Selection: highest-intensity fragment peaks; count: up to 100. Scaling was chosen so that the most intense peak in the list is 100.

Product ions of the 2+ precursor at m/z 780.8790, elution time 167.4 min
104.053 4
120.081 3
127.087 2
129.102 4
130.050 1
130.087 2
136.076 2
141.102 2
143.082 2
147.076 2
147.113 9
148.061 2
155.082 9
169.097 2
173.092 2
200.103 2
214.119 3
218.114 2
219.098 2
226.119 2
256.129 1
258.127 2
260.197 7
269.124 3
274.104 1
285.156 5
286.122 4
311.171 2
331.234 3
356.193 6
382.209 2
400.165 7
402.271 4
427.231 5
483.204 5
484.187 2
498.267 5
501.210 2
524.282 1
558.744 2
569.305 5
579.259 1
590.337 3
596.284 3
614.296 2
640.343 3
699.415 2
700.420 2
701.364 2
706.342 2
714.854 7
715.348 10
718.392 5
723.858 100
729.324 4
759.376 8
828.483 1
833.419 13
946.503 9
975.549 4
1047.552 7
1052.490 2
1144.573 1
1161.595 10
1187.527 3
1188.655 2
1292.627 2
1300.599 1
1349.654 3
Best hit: [Carbamyl]-APGMNTIDQGMAALK
Estimated probability: 99%
Calculated mass: 1559.7436 Da | Intensity explained: 69% | Bonds covered: 13 of 14 | Protein match: YTH domain-containing family protein 2 (YTHDF2, Q9Y5A9) | Position in protein: 179-193 | Protein's organism: Homo sapiens | Order not shown by the fragments: G10-M11
Marked peaks:
104.05 M immonium
127.09 int PG-CO
129.10 y1-H2O
130.09 y1-NH3
143.08 int AA
147.11 y1
155.08 int PG
260.20 y2
269.12 b3
286.12 int PGM
331.23 y3
400.17 b4
402.27 y4
501.21 int PGMNT
524.28 y10(2+)
590.34 y6
614.30 int PGMNTI
701.36 y7-NH3
714.85 y14-H2O(2+)
715.35 y14-NH3(2+)
718.39 y7
723.86 y14(2+)
833.42 y8
946.50 y9
1047.55 y10
1144.57 y11-NH3
1161.60 y11
1292.63 y12
1349.65 y13

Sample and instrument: The sample was obtained from Homo sapiens. Conditions of this sample: material: cells; strain: 143B.TK- and its rho0 derivative (mixed); method: SILAC labelling, Q Exactive; silac mix: rho0 cells versus parental 143B.TK- cells. The peptides result from digestion with trypsin. Peptide fragmentation: HCD.